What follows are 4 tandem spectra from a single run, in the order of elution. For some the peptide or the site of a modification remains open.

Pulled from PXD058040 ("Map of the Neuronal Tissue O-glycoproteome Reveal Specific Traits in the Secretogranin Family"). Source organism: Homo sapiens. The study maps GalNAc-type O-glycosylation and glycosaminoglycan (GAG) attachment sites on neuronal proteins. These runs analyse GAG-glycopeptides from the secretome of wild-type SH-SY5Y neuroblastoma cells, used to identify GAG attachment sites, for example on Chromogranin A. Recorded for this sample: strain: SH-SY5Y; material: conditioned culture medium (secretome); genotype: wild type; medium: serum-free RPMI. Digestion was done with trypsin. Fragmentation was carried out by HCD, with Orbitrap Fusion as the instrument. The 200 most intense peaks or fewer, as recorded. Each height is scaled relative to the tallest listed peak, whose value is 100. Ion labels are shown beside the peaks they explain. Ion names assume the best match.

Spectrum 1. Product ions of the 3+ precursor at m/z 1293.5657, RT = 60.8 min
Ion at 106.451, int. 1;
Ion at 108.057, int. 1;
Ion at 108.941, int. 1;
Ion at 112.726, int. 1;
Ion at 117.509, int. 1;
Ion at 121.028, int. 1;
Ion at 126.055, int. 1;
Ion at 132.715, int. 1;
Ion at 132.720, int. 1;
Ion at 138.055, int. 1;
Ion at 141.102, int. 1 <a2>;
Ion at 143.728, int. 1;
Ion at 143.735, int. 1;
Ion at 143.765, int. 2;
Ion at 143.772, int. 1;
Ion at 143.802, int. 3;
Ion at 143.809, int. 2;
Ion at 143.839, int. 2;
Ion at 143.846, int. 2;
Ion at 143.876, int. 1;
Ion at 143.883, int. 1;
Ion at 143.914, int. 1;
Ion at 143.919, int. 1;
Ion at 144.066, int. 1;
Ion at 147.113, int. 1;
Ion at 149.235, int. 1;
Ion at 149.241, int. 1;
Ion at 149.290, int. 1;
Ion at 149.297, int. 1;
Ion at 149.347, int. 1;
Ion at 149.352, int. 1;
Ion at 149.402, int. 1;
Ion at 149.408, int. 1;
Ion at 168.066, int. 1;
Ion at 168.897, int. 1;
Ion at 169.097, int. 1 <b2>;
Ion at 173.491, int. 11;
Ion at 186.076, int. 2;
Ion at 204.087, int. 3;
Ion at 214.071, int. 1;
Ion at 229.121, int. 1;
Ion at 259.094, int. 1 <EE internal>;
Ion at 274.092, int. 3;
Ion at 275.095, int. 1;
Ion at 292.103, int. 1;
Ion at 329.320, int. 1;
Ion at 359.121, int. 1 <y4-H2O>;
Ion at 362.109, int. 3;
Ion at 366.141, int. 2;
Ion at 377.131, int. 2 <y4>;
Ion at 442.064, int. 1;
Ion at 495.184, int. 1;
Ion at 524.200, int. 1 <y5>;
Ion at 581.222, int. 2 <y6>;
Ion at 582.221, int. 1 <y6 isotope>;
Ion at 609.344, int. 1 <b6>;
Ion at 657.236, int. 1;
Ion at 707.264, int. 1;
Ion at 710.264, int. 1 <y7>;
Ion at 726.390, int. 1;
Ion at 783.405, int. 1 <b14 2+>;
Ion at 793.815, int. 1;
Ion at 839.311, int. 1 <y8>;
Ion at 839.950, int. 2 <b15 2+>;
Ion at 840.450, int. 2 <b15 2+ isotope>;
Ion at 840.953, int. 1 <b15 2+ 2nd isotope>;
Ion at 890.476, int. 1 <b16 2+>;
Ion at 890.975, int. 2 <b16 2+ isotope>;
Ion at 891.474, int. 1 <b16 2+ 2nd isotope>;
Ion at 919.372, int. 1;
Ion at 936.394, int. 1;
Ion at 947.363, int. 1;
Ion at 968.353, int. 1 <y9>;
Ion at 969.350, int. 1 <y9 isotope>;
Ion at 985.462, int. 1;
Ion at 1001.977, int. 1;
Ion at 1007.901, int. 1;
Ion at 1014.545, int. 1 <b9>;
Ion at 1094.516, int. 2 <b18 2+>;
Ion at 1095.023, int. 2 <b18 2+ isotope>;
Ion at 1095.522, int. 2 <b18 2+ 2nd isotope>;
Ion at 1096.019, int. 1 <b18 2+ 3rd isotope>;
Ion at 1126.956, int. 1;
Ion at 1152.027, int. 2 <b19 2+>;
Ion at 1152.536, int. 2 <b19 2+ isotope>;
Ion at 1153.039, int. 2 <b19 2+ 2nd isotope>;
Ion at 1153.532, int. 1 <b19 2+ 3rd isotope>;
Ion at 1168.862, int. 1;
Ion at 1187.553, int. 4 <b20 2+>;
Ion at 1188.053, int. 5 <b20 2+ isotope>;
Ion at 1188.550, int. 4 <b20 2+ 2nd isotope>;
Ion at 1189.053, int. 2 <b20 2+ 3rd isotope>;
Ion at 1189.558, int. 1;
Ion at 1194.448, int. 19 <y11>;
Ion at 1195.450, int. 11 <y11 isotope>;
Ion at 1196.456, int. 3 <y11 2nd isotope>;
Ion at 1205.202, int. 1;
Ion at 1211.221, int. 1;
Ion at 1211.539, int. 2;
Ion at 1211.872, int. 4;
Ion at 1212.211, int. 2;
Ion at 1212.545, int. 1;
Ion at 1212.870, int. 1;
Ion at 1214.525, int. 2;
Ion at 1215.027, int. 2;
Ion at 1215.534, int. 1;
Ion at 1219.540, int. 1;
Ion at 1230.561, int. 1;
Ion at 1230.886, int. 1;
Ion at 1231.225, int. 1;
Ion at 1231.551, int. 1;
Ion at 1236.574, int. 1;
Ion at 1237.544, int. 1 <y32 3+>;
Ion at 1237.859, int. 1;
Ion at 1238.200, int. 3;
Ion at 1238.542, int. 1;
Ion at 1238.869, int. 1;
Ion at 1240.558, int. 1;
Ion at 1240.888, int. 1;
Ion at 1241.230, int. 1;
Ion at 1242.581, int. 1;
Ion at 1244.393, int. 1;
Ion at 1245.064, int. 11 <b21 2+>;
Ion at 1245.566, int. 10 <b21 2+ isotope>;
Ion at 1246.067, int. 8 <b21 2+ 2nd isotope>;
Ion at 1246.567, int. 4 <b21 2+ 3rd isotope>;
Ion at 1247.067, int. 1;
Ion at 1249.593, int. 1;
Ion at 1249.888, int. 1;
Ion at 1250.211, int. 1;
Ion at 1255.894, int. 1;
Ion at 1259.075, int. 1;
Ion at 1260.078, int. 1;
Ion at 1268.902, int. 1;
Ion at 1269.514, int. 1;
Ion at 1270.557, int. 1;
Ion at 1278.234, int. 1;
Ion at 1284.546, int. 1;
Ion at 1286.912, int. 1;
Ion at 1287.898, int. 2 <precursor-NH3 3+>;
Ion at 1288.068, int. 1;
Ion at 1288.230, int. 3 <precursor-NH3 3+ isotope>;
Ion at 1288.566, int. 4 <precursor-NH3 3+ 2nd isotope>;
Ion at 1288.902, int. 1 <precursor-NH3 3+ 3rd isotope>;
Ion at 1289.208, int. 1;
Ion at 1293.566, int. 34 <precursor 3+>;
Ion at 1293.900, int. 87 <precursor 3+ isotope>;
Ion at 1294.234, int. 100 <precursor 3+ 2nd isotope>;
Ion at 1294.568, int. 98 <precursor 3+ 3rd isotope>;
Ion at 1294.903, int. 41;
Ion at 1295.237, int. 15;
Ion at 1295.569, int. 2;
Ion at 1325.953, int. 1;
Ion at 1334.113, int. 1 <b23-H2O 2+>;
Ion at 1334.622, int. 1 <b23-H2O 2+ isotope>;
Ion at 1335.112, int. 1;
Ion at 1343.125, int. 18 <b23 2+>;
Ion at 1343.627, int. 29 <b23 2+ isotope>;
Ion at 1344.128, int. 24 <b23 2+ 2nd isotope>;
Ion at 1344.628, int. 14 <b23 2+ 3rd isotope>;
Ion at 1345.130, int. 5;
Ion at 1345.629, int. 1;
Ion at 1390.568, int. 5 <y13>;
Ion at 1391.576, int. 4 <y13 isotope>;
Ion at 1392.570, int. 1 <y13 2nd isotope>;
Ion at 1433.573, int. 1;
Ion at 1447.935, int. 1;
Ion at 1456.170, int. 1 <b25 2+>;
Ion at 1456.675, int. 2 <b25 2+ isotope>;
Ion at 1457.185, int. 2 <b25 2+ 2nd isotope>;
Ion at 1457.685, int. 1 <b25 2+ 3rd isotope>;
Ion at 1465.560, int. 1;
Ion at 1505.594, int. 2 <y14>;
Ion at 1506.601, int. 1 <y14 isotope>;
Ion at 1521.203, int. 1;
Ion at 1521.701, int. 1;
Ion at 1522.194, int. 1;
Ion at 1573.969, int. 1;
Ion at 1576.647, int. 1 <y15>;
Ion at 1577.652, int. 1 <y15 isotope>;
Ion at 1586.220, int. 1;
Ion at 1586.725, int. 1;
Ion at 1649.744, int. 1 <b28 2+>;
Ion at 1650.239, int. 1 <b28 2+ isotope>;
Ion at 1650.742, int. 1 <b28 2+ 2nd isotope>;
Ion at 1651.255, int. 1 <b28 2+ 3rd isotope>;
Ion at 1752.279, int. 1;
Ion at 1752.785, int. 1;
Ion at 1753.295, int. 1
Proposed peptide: APPPVFYNKPPEIDITC(cys)WDADPVPEEEEGFEGGD 40%; alternatively anything else 60%

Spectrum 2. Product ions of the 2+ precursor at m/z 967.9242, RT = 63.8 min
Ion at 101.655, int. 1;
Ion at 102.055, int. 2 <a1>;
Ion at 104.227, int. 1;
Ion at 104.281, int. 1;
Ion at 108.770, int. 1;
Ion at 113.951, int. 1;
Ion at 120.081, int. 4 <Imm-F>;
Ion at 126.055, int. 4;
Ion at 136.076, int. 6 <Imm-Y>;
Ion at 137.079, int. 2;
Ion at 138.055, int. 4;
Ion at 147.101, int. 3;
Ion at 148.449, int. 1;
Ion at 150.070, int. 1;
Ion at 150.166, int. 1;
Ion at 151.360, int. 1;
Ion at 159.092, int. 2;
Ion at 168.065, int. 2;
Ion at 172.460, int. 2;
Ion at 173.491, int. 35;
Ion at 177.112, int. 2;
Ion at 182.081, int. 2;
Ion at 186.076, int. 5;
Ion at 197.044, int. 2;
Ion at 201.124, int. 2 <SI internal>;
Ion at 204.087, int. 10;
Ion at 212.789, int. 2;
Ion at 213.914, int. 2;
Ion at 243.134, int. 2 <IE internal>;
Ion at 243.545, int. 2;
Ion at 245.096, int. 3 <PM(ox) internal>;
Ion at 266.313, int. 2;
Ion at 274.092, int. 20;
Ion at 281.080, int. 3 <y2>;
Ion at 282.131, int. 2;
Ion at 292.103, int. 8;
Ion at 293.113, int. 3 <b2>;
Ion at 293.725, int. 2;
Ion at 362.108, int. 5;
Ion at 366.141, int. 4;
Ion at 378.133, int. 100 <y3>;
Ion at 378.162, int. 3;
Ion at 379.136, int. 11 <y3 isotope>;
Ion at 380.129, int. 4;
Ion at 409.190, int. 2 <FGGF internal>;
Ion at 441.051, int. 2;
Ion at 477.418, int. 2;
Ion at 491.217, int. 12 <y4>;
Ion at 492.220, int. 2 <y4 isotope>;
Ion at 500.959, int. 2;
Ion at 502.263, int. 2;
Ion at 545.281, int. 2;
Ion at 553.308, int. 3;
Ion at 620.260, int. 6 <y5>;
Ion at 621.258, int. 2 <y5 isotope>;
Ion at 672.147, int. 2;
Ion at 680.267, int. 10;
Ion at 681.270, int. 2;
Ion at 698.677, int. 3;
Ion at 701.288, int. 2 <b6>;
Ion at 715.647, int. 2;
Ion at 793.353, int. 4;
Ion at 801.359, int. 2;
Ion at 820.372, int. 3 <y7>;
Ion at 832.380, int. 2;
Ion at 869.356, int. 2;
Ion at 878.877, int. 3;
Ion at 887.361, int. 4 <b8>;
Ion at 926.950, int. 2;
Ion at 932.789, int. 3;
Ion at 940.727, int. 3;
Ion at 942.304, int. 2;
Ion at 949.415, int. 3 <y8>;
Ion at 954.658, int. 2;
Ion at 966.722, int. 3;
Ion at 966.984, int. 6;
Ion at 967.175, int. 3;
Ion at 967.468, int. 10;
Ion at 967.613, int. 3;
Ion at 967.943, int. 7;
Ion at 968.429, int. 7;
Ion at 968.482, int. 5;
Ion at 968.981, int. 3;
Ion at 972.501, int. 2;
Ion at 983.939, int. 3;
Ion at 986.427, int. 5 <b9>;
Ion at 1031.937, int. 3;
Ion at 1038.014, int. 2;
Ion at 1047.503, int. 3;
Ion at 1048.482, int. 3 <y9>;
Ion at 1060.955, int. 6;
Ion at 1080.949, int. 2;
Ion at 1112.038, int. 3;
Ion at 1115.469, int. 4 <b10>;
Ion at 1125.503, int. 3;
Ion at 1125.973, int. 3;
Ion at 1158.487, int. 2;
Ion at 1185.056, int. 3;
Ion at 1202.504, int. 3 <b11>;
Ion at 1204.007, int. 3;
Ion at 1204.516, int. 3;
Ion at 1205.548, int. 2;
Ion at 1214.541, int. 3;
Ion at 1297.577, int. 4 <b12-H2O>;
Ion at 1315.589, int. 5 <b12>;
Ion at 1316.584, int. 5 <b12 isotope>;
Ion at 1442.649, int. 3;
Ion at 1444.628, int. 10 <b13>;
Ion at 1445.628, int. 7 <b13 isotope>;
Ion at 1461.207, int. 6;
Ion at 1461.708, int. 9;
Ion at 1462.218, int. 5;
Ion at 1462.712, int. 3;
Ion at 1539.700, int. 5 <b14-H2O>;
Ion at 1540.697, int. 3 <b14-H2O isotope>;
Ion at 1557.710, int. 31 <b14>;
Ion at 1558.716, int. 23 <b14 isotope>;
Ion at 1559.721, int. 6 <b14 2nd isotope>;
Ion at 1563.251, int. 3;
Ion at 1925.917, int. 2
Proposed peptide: EYFGGFGEVESIELPM(ox)D 99%
Molecular formula: C87H123N17O31S
Bond coverage: 10 of 16
Source protein: Heterogeneous nuclear ribonucleoprotein D0 (HNRNPD, Q14103)

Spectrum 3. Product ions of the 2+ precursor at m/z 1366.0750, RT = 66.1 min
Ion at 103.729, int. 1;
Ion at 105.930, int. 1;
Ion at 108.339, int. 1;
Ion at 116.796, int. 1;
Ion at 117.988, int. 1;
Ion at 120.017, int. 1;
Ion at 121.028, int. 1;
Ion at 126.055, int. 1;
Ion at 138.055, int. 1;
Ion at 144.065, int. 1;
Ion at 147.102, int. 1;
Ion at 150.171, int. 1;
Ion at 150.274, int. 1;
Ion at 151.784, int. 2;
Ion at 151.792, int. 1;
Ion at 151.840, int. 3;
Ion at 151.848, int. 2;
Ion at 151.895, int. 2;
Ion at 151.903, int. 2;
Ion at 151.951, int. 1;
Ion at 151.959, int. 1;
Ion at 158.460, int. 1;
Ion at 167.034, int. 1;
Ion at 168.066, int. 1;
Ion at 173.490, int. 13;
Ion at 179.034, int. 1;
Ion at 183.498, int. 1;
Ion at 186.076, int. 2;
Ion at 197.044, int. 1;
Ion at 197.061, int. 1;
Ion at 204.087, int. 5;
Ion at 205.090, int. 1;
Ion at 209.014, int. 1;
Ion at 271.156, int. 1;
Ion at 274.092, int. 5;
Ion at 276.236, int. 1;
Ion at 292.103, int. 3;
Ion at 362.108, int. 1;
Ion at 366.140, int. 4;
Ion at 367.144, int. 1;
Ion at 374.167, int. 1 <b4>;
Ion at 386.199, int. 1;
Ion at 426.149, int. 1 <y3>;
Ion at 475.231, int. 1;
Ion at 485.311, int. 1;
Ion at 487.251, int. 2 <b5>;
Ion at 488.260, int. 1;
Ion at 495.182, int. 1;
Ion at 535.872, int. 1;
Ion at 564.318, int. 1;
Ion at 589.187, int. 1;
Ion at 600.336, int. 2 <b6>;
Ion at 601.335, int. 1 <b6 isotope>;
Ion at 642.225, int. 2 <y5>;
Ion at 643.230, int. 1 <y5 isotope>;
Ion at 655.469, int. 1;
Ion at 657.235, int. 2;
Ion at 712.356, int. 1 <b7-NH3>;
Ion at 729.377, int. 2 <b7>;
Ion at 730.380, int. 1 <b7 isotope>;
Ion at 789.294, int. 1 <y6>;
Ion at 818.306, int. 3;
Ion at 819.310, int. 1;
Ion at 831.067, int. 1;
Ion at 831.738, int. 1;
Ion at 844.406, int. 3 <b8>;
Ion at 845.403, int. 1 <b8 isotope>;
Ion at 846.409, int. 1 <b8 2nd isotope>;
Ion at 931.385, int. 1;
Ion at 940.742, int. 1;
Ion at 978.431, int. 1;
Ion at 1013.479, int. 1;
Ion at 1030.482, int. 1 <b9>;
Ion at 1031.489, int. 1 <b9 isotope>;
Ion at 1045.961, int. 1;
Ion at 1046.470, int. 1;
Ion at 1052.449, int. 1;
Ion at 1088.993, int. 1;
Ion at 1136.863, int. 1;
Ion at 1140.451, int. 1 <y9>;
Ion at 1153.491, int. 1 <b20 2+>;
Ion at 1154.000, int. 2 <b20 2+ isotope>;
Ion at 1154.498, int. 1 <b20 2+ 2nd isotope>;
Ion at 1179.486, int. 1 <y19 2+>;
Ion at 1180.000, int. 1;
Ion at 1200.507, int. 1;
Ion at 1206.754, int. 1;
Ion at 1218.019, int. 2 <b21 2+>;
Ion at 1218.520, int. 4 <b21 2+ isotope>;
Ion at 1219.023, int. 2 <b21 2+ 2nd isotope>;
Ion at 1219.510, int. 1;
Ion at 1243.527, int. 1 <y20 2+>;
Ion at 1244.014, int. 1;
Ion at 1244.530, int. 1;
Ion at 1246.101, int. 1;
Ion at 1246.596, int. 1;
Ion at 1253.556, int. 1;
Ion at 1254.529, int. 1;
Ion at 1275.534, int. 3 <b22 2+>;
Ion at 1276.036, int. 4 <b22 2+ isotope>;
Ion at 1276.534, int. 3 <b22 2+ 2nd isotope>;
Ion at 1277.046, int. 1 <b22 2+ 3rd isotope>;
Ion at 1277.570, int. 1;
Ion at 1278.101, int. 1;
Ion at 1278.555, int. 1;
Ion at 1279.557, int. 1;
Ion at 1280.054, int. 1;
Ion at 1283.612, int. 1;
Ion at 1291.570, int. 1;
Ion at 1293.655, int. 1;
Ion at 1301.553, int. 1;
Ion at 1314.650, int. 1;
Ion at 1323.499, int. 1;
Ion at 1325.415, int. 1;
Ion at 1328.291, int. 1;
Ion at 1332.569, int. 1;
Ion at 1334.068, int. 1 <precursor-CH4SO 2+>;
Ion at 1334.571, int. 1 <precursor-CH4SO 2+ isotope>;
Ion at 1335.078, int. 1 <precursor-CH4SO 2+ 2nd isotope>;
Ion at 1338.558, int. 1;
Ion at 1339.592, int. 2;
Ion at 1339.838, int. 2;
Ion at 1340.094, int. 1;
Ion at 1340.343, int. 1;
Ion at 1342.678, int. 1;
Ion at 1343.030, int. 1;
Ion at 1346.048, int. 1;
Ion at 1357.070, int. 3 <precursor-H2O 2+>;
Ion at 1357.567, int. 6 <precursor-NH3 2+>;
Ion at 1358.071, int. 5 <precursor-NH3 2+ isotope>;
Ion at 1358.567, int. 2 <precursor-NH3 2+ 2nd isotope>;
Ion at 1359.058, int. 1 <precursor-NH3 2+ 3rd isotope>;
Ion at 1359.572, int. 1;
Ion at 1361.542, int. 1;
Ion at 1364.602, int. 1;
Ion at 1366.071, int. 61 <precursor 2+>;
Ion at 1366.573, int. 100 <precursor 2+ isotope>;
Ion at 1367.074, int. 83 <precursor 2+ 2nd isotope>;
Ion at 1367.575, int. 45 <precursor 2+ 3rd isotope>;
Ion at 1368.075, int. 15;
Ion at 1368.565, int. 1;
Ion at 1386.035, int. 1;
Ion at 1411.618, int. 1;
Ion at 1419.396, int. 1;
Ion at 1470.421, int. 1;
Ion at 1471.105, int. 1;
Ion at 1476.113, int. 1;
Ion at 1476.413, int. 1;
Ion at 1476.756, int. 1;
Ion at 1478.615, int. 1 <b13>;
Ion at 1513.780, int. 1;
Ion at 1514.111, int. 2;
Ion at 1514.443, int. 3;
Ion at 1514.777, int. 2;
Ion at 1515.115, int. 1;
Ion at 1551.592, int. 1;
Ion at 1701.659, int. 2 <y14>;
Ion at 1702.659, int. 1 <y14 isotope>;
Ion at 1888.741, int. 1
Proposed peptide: SSAQLLEDWGM(ox)EDIDHVFSEEDY 99%
Molecular formula: C118H167N27O46S
Bond coverage: 14 of 22
Source protein: Chromodomain-helicase-DNA-binding protein 4 (CHD4, Q14839)

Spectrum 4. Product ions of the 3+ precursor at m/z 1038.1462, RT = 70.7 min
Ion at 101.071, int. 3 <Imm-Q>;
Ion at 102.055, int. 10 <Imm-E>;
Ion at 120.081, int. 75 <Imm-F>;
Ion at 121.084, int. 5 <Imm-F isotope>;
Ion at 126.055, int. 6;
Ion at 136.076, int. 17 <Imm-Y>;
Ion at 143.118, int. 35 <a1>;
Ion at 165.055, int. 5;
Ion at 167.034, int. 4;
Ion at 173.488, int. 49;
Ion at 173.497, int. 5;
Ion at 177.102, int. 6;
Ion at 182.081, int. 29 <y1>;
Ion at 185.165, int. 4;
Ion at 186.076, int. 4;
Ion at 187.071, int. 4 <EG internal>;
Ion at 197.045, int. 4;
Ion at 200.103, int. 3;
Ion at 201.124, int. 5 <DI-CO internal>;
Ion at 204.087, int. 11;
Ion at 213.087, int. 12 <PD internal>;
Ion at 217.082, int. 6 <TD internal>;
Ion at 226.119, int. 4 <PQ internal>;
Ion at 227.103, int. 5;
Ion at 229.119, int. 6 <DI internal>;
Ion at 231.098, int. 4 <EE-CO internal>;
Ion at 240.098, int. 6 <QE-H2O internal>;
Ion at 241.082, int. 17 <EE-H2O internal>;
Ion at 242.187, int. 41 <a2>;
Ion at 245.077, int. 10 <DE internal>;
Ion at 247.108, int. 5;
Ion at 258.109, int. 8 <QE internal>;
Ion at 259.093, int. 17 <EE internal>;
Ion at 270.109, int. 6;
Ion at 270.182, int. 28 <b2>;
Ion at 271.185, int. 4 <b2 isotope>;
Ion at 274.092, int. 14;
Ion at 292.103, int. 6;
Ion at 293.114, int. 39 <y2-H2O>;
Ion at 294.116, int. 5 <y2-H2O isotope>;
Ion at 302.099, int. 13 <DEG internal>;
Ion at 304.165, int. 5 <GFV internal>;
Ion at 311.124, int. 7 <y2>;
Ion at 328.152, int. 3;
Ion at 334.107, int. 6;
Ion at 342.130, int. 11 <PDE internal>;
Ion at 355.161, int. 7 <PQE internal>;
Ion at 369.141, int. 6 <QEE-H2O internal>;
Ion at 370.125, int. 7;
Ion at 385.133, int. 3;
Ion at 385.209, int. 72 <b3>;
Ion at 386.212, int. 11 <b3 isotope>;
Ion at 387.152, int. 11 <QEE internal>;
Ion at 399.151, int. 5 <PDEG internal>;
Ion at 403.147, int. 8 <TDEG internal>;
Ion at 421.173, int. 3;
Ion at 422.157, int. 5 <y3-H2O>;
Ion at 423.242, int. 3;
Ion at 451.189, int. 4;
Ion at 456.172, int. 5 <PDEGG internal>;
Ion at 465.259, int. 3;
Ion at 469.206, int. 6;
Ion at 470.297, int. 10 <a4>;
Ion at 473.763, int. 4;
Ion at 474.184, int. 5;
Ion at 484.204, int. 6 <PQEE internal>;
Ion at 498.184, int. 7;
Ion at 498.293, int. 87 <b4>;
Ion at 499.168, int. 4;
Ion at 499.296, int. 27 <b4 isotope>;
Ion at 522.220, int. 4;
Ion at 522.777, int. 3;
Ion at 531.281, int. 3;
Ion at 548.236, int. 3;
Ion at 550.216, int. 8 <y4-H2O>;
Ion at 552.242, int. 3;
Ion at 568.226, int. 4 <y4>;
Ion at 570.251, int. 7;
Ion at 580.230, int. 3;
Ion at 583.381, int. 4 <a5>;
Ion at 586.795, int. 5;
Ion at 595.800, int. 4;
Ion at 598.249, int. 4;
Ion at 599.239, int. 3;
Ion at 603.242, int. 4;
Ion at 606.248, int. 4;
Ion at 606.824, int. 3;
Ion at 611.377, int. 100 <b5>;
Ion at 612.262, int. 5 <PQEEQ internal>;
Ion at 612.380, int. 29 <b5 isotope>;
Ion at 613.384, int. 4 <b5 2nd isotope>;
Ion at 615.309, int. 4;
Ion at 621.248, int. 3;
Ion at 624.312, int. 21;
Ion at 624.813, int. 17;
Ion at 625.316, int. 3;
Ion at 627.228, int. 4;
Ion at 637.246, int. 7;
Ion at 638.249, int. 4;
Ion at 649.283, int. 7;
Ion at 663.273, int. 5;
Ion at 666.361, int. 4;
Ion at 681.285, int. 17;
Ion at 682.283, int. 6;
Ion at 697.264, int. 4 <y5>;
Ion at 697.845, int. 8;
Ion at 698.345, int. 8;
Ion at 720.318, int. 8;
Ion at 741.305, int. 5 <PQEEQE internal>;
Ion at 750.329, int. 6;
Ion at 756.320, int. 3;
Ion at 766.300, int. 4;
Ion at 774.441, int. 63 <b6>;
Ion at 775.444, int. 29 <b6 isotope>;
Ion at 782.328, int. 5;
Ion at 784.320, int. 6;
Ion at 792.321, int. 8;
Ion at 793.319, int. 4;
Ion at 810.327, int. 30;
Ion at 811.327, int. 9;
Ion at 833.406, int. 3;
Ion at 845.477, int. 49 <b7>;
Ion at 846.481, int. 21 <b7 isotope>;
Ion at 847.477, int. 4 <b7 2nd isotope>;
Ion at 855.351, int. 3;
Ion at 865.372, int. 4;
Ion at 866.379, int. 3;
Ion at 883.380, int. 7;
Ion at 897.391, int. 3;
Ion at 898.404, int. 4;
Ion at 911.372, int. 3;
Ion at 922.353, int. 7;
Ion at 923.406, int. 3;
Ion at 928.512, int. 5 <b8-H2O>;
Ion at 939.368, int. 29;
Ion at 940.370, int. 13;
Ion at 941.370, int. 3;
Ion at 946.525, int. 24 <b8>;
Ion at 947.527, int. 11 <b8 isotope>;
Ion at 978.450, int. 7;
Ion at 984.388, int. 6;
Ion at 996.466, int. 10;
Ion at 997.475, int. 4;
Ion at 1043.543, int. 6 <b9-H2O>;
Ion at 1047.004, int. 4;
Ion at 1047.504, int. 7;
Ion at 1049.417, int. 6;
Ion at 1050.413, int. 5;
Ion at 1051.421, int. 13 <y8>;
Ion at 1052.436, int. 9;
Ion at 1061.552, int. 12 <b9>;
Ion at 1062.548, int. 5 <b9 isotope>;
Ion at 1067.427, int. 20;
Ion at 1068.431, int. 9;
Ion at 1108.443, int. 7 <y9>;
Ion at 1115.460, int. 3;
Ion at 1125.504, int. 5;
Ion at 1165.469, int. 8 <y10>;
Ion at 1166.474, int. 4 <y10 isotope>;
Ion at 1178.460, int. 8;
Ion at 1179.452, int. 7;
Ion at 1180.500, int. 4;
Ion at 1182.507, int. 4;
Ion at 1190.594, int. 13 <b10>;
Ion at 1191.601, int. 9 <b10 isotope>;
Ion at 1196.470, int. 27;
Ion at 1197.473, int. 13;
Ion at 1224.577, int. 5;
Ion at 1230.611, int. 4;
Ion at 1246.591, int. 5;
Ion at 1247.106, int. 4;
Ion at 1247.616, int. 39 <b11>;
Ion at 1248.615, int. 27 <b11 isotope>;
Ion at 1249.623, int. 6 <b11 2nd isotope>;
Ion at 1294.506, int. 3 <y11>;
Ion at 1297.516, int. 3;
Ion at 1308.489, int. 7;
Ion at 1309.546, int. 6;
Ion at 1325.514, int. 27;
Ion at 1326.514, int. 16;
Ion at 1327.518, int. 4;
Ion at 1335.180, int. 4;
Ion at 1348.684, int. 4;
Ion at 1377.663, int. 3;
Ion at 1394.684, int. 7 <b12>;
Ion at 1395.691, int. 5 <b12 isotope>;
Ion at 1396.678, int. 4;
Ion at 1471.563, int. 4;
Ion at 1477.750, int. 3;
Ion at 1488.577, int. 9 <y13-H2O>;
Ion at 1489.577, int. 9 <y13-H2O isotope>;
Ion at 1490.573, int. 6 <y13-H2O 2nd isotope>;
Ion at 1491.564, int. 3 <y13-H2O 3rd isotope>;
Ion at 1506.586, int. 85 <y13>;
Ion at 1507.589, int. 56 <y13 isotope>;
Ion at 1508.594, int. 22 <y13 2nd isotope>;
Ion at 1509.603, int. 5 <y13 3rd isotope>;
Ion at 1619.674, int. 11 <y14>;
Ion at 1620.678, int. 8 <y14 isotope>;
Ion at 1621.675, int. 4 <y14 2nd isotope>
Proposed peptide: (cam)-IVDILYATDEGFVIPDEGGPQEEQEEY 75%; alternatively anything else 25%